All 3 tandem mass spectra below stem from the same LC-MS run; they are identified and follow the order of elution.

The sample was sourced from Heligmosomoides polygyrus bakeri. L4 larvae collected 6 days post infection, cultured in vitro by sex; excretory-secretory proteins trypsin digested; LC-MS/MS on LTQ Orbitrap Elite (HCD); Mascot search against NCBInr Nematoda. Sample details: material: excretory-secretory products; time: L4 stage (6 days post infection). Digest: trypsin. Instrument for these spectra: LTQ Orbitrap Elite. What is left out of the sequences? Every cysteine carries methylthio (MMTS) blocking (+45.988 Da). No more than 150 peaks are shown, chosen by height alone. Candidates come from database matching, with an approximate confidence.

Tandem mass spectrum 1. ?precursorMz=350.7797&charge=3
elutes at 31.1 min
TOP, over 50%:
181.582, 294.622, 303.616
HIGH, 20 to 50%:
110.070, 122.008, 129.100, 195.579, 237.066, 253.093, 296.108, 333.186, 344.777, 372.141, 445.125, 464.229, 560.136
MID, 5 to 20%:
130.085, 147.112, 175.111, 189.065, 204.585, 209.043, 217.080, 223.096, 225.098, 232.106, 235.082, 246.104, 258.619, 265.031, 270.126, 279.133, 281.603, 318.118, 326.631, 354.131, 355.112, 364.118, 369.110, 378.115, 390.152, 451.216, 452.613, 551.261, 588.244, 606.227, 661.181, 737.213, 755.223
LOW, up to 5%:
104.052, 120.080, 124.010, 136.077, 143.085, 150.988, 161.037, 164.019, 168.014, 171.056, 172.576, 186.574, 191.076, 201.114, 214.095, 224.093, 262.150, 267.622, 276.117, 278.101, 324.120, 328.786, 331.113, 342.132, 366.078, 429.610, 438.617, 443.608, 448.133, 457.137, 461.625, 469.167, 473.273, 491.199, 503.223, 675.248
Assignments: 147.11 (y1 +K), 296.11 (y2 +C), 560.14 (y4 +DC), 661.18 (y5 +T), 457.14 (y7^2 +DH), 253.09 (b2 +HD), 390.15 (b3 +H), 195.58 (b3^2), 491.20 (b4 +T), 246.10 (b4^2), 606.23 (b5 +D), 303.62 (b5^2), 755.22 (b6 +C), 378.12 (b6^2), 452.61 (b7^2 +C), 130.09 (y1-NH3), 278.10 (y2-H2O), 448.13 (y7-H2O^2), 235.08 (b2-H2O), 372.14 (b3-H2O), 186.57 (b3-H2O^2), 737.21 (b6-H2O), 369.11 (b6-H2O^2), 443.61 (b7-H2O^2), 225.10 (a2), 344.78 (precursor-H2O^3), 217.08 (internal-TD), 265.03 (internal-DC), 366.08 (internal-TDC), 469.17 (internal-DHTD), 110.07 (Imm-H)
Best match: HDHTDCCK [very strong, 99%]
Elemental formula: C38H59N13O14S4 | Calculated monoisotopic mass: 1049.3187 Da | Bond coverage: 7 of 7 | Organism: Heligmosomoides polygyrus

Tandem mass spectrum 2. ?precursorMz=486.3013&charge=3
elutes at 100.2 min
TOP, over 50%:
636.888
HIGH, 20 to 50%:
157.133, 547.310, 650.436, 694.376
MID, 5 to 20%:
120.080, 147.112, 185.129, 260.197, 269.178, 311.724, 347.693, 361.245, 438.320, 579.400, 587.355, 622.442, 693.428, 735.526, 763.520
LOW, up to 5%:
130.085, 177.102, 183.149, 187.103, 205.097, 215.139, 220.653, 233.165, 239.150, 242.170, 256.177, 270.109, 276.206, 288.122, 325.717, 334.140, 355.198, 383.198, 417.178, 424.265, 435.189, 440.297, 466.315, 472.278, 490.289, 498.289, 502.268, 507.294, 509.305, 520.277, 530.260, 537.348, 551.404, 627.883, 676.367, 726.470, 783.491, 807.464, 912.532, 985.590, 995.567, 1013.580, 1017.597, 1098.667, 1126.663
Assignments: 147.11 (y1 +K), 260.20 (y2 +I), 361.25 (y3 +T), 490.29 (y4 +E), 547.31 (y5 +G), 694.38 (y6 +F), 347.69 (y6^2), 807.46 (y7 +I), 1017.60 (y9 +PI), 509.31 (y9^2), 587.36 (y10^2 +R), 636.89 (y11^2 +V), 693.43 (y12^2 +I), 185.13 (b2 +AI), 440.30 (b4 +VR), 220.65 (b4^2), 537.35 (b5 +P), 269.18 (b5^2), 650.44 (b6 +I), 325.72 (b6^2), 763.52 (b7 +I), 130.09 (y1-NH3), 472.28 (y4-H2O), 676.37 (y6-H2O), 627.88 (y11-H2O^2), 157.13 (a2), 622.44 (a6), 735.53 (a7), 177.10 (internal-FG-CO), 205.10 (internal-FG), 215.14 (internal-TI), 256.18 (internal-VR), 270.11 (internal-GET-H2O), 288.12 (internal-GET), 334.14 (internal-FGE), 435.19 (internal-FGET), 466.32 (internal-IVRP), 120.08 (Imm-F)
Best match: AIVRPIIFGETIK [very strong, 99%]
Elemental formula: C69H117N17O17 | Calculated monoisotopic mass: 1455.8813 Da | Bond coverage: 12 of 12 | Organism: Heligmosomoides polygyrus

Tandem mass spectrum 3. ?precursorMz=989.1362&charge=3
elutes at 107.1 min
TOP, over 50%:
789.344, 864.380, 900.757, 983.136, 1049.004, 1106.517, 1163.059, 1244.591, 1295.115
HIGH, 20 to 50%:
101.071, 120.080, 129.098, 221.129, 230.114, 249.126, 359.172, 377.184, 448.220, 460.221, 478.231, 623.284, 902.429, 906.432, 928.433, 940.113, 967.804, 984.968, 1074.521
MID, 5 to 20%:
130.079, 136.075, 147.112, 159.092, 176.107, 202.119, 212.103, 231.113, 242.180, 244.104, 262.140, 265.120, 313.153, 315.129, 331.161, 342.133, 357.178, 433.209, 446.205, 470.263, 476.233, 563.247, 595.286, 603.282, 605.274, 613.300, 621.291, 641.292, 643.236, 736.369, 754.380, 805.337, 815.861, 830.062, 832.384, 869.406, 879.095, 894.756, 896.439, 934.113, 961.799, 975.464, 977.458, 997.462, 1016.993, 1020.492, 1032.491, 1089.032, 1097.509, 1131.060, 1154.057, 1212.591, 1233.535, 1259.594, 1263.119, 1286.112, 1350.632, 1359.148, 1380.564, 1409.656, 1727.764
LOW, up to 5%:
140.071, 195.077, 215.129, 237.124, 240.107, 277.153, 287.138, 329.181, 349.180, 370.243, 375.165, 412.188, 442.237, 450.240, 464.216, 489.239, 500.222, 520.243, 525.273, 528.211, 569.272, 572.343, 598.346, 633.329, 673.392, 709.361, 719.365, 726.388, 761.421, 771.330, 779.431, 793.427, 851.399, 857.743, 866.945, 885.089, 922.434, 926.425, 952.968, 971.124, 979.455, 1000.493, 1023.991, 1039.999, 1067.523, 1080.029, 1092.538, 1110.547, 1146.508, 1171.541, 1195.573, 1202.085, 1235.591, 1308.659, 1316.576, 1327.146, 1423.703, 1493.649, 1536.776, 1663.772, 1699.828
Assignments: 147.11 (y1 +K), 262.14 (y2 +D), 448.22 (y3 +W), 563.25 (y4 +D), 789.34 (y6 +PE), 902.43 (y7 +I), 1146.51 (y9 +ED), 1233.54 (y10 +S), 1380.56 (y11 +M(+15.99)), 1493.65 (y12 +L), 815.86 (y13^2 +H), 1727.76 (y14 +P), 864.38 (y14^2), 928.43 (y15^2 +K), 984.97 (y16^2 +L), 1020.49 (y17^2 +A), 1049.00 (y18^2 +G), 1106.52 (y19^2 +D), 1163.06 (y20^2 +L), 1244.59 (y21^2 +Y), 1295.12 (y22^2 +T), 1359.15 (y23^2 +Q), 906.43 (y23^3), 1409.66 (y24^2 +T), 940.11 (y24^3), 249.13 (b2 +FT), 377.18 (b3 +Q), 478.23 (b4 +T), 641.29 (b5 +Y), 754.38 (b6 +L), 869.41 (b7 +D), 926.43 (b8 +G), 997.46 (b9 +A), 1110.55 (b10 +L), 793.43 (b14^2), 866.95 (b15^2 +M(+15.99)), 1032.49 (b18^2 +SED), 1089.03 (b19^2 +I), 1202.09 (b21^2 +PE), 1259.59 (b22^2 +D), 771.33 (y6-H2O), 500.22 (y8-H2O^2), 1663.77 (y14-CH4SO), 832.38 (y14-CH4SO^2), 896.44 (y15-CH4SO^2), 1040.00 (y18-H2O^2), 1074.52 (y19-CH4SO^2), 1097.51 (y19-H2O^2), 1131.06 (y20-CH4SO^2), 1154.06 (y20-H2O^2), 1212.59 (y21-CH4SO^2), 1235.59 (y21-H2O^2), 1263.12 (y22-CH4SO^2), 1286.11 (y22-H2O^2), 1327.15 (y23-CH4SO^2), 1350.63 (y23-NH3^2), 231.11 (b2-H2O), 359.17 (b3-H2O), 460.22 (b4-H2O), 623.28 (b5-H2O), 736.37 (b6-H2O), 851.40 (b7-H2O), 979.46 (b9-H2O), 1092.54 (b10-H2O), 1023.99 (b18-NH3^2), 1080.03 (b19-H2O^2), 221.13 (a2), 613.30 (a5), 726.39 (a6), 967.80 (precursor-CH4SO^3), 983.14 (precursor-H2O^3), 202.12 (internal-TQ-CO), 212.10 (internal-TQ-H2O), 230.11 (internal-TQ), 237.12 (internal-TY-CO), 265.12 (internal-TY), 313.15 (internal-TQT-H2O), 331.16 (internal-TQT), 342.13 (internal-PED), 357.18 (internal-LDGA), 370.24 (internal-GALK), 528.21 (internal-PEDW), 643.24 (internal-PEDWD), 101.07 (Imm-Q), 120.08 (Imm-F), 136.08 (Imm-Y), 159.09 (Imm-W)
Best match: FTQTYLDGALKPHLM(+15.99)SEDIPEDWDK [very strong, 99%]
Elemental formula: C133H197N31O44S | Calculated monoisotopic mass: 2964.3851 Da | Bond coverage: 22 of 24 | Organism: Heligmosomoides polygyrus